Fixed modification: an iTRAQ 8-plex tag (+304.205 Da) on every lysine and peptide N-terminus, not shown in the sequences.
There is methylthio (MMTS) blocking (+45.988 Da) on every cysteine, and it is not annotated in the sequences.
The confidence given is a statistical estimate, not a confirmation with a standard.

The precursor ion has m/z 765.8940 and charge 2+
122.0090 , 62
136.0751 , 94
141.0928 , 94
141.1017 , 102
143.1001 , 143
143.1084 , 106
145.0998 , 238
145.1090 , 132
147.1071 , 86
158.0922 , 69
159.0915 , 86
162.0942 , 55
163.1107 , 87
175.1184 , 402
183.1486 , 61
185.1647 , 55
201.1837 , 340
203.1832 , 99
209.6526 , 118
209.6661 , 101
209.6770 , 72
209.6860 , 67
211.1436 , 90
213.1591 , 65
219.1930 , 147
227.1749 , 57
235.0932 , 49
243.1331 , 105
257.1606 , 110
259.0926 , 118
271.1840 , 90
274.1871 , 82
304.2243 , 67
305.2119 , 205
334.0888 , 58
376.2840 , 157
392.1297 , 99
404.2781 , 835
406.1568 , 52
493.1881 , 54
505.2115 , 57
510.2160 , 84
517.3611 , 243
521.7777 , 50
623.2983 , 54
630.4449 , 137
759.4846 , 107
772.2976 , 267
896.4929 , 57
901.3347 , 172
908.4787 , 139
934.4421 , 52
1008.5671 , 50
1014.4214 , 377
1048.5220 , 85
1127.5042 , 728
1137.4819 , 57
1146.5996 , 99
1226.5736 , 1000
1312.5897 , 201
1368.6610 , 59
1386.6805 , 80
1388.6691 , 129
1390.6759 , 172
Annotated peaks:
y1 +R 175.12
y2 +V 274.19
y4 +SC 510.22
y5 +I 623.30
y6 +C 772.30
y7 +E 901.33
y8 +L 1014.42
y9 +I 1127.50
b1 +V 404.28
b2 +I 517.36
b3 +L 630.44
b4 +E 759.48
b5 +C 908.48
y1-17 158.09
y2-17 257.16
y3-17 406.16
y4-17 493.19
a1 376.28
int. IL 227.17
int. LE 243.13
int. LEC 392.13
int. ILEC 505.21
whole tag 305.21
Candidate: VILECISCVR - 99%
Mods: only the fixed ones
Calculated monoisotopic mass: 1529.7745 Da
Backbone bonds with an ion: 8 of 9
Neutral mass: 1529.773 Da

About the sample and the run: Taxonomy: Triticum aestivum. Near-isogenic wheat lines differing at the drought tolerance QTL qDSI.4B.1 on chromosome 4BS (tolerant versus susceptible isolines) were grown under well-watered or drought stress conditions, and flag leaves were sampled 7 days after anthesis. Leaf proteomes were compared by iTRAQ 8-plex labelling to find proteins behind the tolerance, with three biological replicates. Experimental condition: strain: near-isogenic line pair qDSI.4B.1-8; material: flag leaf; time: 7 days after anthesis; fraction: 8. Protein digestion was performed with trypsin. Which instrument? Q Exactive HF.